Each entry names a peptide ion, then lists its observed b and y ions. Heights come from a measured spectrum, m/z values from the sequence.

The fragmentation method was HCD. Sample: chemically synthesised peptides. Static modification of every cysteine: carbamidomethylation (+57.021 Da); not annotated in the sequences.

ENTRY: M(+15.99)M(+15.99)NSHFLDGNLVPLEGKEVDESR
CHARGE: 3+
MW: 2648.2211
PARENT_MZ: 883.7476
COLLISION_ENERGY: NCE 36
│ No. │ m/z (Th) │ Intensity │ label │
│ 1 │ 175.119 │ 0.08 │ y1 │
│ 2 │ 262.151 │ 0.18 │ y2 │
│ 3 │ 295.078 │ 0.02 │ b2 │
│ 4 │ 317.110 │ 0.01 │ b5++ │
│ 5 │ 390.644 │ 0.04 │ b6++ │
│ 6 │ 391.194 │ 0.26 │ y3 │
│ 7 │ 447.186 │ 0.02 │ b7++ │
│ 8 │ 460.228 │ 0.05 │ y8++ │
│ 9 │ 504.699 │ 0.05 │ b8++ │
│ 10 │ 506.221 │ 0.07 │ y4 │
│ 11 │ 524.749 │ 0.02 │ y9++ │
│ 12 │ 533.210 │ 0.09 │ b9++ │
│ 13 │ 581.291 │ 0.05 │ y10++ │
│ 14 │ 590.232 │ 0.23 │ b10++ │
│ 15 │ 605.289 │ 0.11 │ y5 │
│ 16 │ 629.817 │ 0.19 │ y11++ │
│ 17 │ 633.212 │ 0.05 │ b5 │
│ 18 │ 646.774 │ 0.06 │ b11++ │
│ 19 │ 734.332 │ 0.15 │ y6 │
│ 20 │ 780.280 │ 0.07 │ b6 │
│ 21 │ 862.427 │ 0.06 │ y7 │
│ 22 │ 893.364 │ 0.08 │ b7 │
│ 23 │ 919.448 │ 0.32 │ y8 │
│ 24 │ 1008.391 │ 0.04 │ b8 │
│ 25 │ 1048.491 │ 0.21 │ y9 │
│ 26 │ 1065.413 │ 0.05 │ b9 │
│ 27 │ 1161.575 │ 0.10 │ y10 │
│ 28 │ 1179.456 │ 0.17 │ b10 │
│ 29 │ 1258.627 │ 1.00 │ y11 │
│ 30 │ 1292.540 │ 0.04 │ b11 │
│ 31 │ 1357.696 │ 0.02 │ y12 │

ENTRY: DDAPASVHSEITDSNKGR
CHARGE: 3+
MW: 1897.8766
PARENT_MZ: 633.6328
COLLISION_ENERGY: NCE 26
│ No. │ m/z (Th) │ Intensity │ label │
│ 1 │ 231.061 │ 0.26 │ b2 │
│ 2 │ 281.159 │ 0.01 │ y5++ │
│ 3 │ 302.098 │ 0.13 │ b3 │
│ 4 │ 389.196 │ 0.01 │ y7++ │
│ 5 │ 399.151 │ 0.02 │ b4 │
│ 6 │ 553.775 │ 0.03 │ y10++ │
│ 7 │ 561.310 │ 0.02 │ y5 │
│ 8 │ 622.305 │ 0.11 │ y11++ │
│ 9 │ 671.839 │ 0.04 │ y12++ │
│ 10 │ 676.337 │ 0.02 │ y6 │
│ 11 │ 715.355 │ 0.13 │ y13++ │
│ 12 │ 750.874 │ 0.17 │ y14++ │
│ 13 │ 777.385 │ 0.03 │ y7 │
│ 14 │ 799.400 │ 1.00 │ y15++ │
│ 15 │ 834.919 │ 0.14 │ y16++ │
│ 16 │ 1106.544 │ 0.02 │ y10 │

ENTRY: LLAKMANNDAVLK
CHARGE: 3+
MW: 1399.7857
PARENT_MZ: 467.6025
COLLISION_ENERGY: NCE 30
│ No. │ m/z (Th) │ Intensity │ label │
│ 1 │ 147.113 │ 0.39 │ y1 │
│ 2 │ 227.175 │ 0.33 │ b2 │
│ 3 │ 260.197 │ 0.46 │ y2 │
│ 4 │ 359.265 │ 0.12 │ y3 │
│ 5 │ 430.302 │ 0.27 │ y4 │
│ 6 │ 545.329 │ 0.15 │ y5 │
│ 7 │ 552.298 │ 0.51 │ y10++ │
│ 8 │ 557.348 │ 0.02 │ b5 │
│ 9 │ 587.816 │ 0.99 │ y11++ │
│ 10 │ 628.385 │ 0.05 │ b6 │
│ 11 │ 644.358 │ 0.52 │ y12++ │
│ 12 │ 659.372 │ 0.19 │ y6 │
│ 13 │ 742.428 │ 0.03 │ b7 │
│ 14 │ 773.415 │ 0.24 │ y7 │
│ 15 │ 844.452 │ 0.67 │ y8 │
│ 16 │ 975.493 │ 1.00 │ y9 │
│ 17 │ 1103.588 │ 0.06 │ y10 │
│ 18 │ 1141.603 │ 0.02 │ b11 │

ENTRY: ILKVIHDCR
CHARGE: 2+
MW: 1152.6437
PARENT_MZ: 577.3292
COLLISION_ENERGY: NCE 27
│ No. │ m/z (Th) │ Intensity │ label │
│ 1 │ 175.119 │ 0.13 │ y1 │
│ 2 │ 227.175 │ 0.15 │ b2 │
│ 3 │ 335.150 │ 0.72 │ y2 │
│ 4 │ 355.270 │ 0.13 │ b3 │
│ 5 │ 400.198 │ 0.06 │ y6++ │
│ 6 │ 450.177 │ 0.11 │ y3 │
│ 7 │ 454.339 │ 0.37 │ b4 │
│ 8 │ 464.245 │ 1.00 │ y7++ │
│ 9 │ 520.787 │ 0.40 │ y8++ │
│ 10 │ 567.423 │ 0.12 │ b5 │
│ 11 │ 587.235 │ 0.51 │ y4 │
│ 12 │ 700.320 │ 0.67 │ y5 │
│ 13 │ 704.482 │ 0.10 │ b6 │
│ 14 │ 799.388 │ 0.70 │ y6 │
│ 15 │ 819.509 │ 0.35 │ b7 │
│ 16 │ 927.483 │ 0.39 │ y7 │

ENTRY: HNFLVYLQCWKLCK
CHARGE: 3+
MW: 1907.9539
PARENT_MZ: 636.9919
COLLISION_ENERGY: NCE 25
│ No. │ m/z (Th) │ Intensity │ label │
│ 1 │ 147.113 │ 0.31 │ y1 │
│ 2 │ 252.109 │ 0.56 │ b2 │
│ 3 │ 306.169 │ 0.06 │ b5++ │
│ 4 │ 307.143 │ 0.32 │ y2 │
│ 5 │ 387.700 │ 0.16 │ b6++ │
│ 6 │ 399.178 │ 0.14 │ b3 │
│ 7 │ 420.228 │ 0.29 │ y3 │
│ 8 │ 444.242 │ 0.16 │ b7++ │
│ 9 │ 447.720 │ 0.24 │ y6++ │
│ 10 │ 511.749 │ 0.14 │ y7++ │
│ 11 │ 512.262 │ 0.26 │ b4 │
│ 12 │ 548.323 │ 0.20 │ y4 │
│ 13 │ 568.291 │ 0.27 │ y8++ │
│ 14 │ 588.287 │ 0.16 │ b9++ │
│ 15 │ 611.330 │ 0.96 │ b5 │
│ 16 │ 649.823 │ 0.24 │ y9++ │
│ 17 │ 681.327 │ 0.06 │ b10++ │
│ 18 │ 699.357 │ 0.21 │ y10++ │
│ 19 │ 734.402 │ 0.32 │ y5 │
│ 20 │ 755.899 │ 0.23 │ y11++ │
│ 21 │ 774.393 │ 1.00 │ b6 │
│ 22 │ 801.916 │ 0.17 │ b12++ │
│ 23 │ 829.433 │ 0.68 │ y12++ │
│ 24 │ 881.931 │ 0.10 │ b13++ │
│ 25 │ 886.455 │ 0.74 │ y13++ │
│ 26 │ 887.477 │ 0.59 │ b7 │
│ 27 │ 894.432 │ 0.65 │ y6 │
│ 28 │ 1015.536 │ 0.17 │ b8 │
│ 29 │ 1022.491 │ 0.49 │ y7 │
│ 30 │ 1135.575 │ 0.17 │ y8 │
│ 31 │ 1175.567 │ 0.06 │ b9 │
│ 32 │ 1298.638 │ 0.16 │ y9 │
│ 33 │ 1361.646 │ 0.05 │ b10 │